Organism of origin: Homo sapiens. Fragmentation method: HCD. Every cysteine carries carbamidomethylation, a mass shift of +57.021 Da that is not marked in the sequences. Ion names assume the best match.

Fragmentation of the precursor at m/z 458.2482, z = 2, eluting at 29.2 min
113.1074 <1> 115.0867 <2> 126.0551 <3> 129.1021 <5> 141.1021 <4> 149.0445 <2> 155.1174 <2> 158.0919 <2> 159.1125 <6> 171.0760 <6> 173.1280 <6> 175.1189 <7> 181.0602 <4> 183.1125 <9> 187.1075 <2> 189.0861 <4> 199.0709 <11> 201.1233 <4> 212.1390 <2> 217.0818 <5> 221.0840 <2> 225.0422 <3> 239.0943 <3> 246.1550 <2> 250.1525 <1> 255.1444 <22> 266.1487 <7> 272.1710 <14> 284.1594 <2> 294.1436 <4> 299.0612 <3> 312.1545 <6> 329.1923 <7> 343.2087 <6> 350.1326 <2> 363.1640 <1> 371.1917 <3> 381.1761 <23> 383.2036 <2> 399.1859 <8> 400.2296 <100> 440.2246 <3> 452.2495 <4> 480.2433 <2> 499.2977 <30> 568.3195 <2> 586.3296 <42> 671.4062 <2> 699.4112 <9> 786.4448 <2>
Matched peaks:
- y1-NH3, 158.0919
- int SV-CO, 159.1125
- int SL-CO, 173.1280
- y1, 175.1189
- int SL-H2O, 183.1125
- int SV, 187.1075
- a2, 189.0861
- b2-H2O, 199.0709
- int SL, 201.1233
- b2, 217.0818
- y5(2+), 250.1525
- y2-NH3, 255.1444
- y2, 272.1710
- b3-H2O, 312.1545
- y3, 343.2087
- y4-NH3, 383.2036
- b4-H2O, 399.1859
- y4, 400.2296
- y5, 499.2977
- y6-H2O, 568.3195
- y6, 586.3296
- y7, 699.4112
- y8, 786.4448
Sequence: Q(deam)SLSVGAPR
Probability: 0.99
Modified residues: deamidation on Q1
Formula: C38H66N12O14
Mass error: -0.3 ppm
From protein: Protein PRRC2B (PRRC2B, Q5JSZ5)
Protein positions: 2102-2110
Taxon: Homo sapiens